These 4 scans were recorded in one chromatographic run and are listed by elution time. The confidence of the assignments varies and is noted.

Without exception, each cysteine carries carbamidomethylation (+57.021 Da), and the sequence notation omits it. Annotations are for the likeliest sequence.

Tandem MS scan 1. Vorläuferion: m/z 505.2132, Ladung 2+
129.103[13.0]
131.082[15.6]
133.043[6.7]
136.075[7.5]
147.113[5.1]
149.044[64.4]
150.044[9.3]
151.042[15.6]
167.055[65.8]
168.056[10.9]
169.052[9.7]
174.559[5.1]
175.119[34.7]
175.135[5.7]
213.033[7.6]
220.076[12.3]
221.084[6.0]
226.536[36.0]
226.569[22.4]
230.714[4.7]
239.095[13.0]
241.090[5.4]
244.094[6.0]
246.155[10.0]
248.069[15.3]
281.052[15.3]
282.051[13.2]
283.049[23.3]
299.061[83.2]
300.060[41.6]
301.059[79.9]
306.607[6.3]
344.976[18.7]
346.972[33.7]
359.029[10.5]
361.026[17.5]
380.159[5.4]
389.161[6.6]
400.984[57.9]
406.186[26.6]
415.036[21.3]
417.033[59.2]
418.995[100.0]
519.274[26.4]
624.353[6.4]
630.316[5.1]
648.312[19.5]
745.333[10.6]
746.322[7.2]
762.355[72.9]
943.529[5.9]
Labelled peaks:
175.12 y1
246.16 y2
406.19 y3
519.27 y4
648.31 y5
762.36 y6
248.07 b2
389.16 y3-NH3
745.33 y6-NH3
220.08 a2
133.04 C(cam) immonium
Likeliest peptide: SCNELCAR
Match confidence: almost certain, 99%

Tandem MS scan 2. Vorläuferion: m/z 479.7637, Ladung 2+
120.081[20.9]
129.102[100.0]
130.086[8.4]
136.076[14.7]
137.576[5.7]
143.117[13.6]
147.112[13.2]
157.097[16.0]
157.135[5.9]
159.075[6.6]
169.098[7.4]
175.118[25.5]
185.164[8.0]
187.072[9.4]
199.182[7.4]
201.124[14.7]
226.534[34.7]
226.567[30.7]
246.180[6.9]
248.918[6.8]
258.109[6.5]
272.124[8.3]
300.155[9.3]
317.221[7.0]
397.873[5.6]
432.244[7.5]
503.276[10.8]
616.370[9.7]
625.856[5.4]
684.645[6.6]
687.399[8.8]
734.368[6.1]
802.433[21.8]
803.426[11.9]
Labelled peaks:
147.11 y1
246.18 y2
317.22 y3
432.24 y4
503.28 y5
616.37 y6
687.40 y7
802.43 y8
157.10 b2
272.12 b3
130.09 y1-NH3
129.10 a2
159.08 DA-CO internal
187.07 DA internal
258.11 AN[Deamidated]A internal
300.16 DAL internal
Likeliest peptide: GVDALAN[Deamidated]AVK
Match confidence: almost certain, 99%

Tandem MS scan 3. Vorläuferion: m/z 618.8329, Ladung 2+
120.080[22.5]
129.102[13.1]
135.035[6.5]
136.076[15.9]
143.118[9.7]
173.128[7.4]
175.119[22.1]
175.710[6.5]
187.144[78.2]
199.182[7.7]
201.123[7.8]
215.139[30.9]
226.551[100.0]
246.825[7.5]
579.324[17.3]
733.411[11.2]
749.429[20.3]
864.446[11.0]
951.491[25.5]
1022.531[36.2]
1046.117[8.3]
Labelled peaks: no ion series assigned
Likeliest peptide: none found

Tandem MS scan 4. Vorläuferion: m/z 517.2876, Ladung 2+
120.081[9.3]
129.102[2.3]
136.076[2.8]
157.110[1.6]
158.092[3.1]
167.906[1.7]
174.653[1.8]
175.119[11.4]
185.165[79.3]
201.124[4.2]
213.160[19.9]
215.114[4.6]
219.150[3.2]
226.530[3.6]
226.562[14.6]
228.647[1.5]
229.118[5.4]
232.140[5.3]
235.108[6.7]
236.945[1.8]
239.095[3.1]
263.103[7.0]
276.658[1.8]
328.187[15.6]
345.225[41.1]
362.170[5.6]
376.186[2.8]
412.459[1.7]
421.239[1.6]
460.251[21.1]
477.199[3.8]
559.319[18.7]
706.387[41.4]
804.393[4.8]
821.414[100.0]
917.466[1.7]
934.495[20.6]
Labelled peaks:
175.12 y1
460.25 y4
559.32 y5
706.39 y6
229.12 b2
328.19 b3
158.09 y1-NH3
201.12 a2
376.19 FVD[Methyl] internal
120.08 F immonium
Likeliest peptide: EVVFVD[Methyl]GVR
Match confidence: more likely than not, 75%
Competing matches: LVFDVEVGR [less likely, 20%]

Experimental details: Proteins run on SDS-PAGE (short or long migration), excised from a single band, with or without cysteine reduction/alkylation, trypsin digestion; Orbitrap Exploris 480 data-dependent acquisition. Sample conditions: material: tomb wall material. The proteins were cleaved with trypsin. Mass spectrometer: Orbitrap Exploris 480. Fragmentation method: HCD.